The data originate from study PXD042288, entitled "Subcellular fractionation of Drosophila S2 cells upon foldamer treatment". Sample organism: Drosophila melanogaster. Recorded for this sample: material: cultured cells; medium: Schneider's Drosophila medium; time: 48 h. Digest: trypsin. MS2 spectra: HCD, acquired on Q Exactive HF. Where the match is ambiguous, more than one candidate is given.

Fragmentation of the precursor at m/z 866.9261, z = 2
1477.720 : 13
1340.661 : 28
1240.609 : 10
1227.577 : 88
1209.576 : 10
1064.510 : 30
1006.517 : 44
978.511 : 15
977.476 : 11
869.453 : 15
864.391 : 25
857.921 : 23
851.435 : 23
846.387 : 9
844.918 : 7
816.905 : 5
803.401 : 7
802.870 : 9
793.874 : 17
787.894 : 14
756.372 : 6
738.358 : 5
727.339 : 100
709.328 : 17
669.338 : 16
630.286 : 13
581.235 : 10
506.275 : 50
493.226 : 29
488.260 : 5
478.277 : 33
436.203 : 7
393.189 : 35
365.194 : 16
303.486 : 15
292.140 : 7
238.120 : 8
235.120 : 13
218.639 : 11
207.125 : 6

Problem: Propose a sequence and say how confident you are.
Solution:
* TGPHIYSIHPHGSSDK: 99%

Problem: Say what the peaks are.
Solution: 436.203 = y4; 493.226 = y5; 630.286 = y6; 727.339 = y7; 864.391 = y8; 977.476 = y9; 1064.510 = y10; 1227.577 = y11; 1340.661 = y12; 1477.720 = y13; 787.894 = y14²⁺; 393.189 = b4; 506.275 = b5; 669.338 = b6; 756.372 = b7; 869.453 = b8; 1006.517 = b9; 1240.609 = b11; 793.874 = b15²⁺; 709.328 = y7-H2O; 846.387 = y8-H2O; 1209.576 = y11-H2O; 238.120 = b3-H2O; 488.260 = b5-H2O; 738.358 = b7-H2O; 851.435 = b8-H2O; 365.194 = a4; 478.277 = a5; 978.511 = a9; 857.921 = precursor-H2O²⁺; 207.125 = internal-PH-CO; 235.120 = internal-PH; 292.140 = internal-GPH; 581.235 = internal-PHGSSD

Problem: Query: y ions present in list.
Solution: y4, y5, y6, y7, y8, y9, y10, y11, y12, y13 and y14.

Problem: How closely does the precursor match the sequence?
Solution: Taking 866.9237 as the calculated m/z, the error equals +2.7 ppm.

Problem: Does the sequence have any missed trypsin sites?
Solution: No missed sites.